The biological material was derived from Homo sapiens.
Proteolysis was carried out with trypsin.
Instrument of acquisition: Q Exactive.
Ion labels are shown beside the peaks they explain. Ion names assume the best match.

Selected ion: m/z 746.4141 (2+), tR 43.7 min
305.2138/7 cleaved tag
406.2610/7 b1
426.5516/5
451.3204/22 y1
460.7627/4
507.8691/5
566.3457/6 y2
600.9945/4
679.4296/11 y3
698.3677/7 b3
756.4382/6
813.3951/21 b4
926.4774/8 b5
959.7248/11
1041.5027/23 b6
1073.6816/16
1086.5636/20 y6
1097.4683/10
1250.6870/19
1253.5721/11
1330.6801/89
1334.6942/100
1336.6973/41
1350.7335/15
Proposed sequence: (tmtpro)-TYEDIDK(tmtpro) [very strong]
Theoretical neutral mass: 1490.8114 Da
Mass error: +1.5 ppm
Bond coverage: 5 of 6
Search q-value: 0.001
Organism: Homo sapiens
Order taken from the database: Y2-E3